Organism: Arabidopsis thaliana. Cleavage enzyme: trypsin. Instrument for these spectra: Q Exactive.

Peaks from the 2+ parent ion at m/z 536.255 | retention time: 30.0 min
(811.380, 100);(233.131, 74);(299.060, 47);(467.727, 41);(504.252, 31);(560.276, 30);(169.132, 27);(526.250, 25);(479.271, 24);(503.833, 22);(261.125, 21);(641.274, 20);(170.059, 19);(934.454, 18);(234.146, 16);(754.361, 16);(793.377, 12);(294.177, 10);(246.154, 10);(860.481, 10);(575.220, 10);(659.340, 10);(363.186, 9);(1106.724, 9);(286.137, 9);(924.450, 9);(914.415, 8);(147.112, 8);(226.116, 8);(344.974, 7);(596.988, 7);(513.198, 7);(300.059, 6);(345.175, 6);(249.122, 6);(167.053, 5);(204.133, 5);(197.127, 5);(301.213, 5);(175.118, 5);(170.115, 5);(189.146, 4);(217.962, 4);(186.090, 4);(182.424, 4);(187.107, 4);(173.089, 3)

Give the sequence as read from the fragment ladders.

The 2+ precursor ion, m/z 536.255, has neutral mass 1070.495 Da.

y series from the C-terminal end, starting value H2O + H+ (19.018):
y1 147.112: +128.094 = K
y2 234.146: +87.034 = S
y3 363.186: +129.040 = E
y4 526.250: +163.064 = Y
y5 641.274: +115.024 = D
y6 754.361: +113.087 = L/I
y7 811.380: +57.019 = G
y8 924.450: +113.070 = L/I
Delta mass, final y ion to intact peptide (MH+): 147.05 = M(+15.99)

Matched peptide: M[Oxidation]LGLDYESK. Calculated mass: 1070.495 Da. The ladders do not distinguish L from I.

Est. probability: 99%
Fragment assignments: 147.112 is y1 | 234.146 is y2 | 363.186 is y3 | 526.250 is y4 | 641.274 is y5 | 754.361 is y6 | 811.380 is y7 | 924.450 is y8 | 261.125 is b2 | 345.175 is y3-H2O | 793.377 is y7-H2O | 197.127 is b2-CH4SO | 233.131 is a2 | 504.252 is parent-CH4SO^2 | 286.137 is internal GLD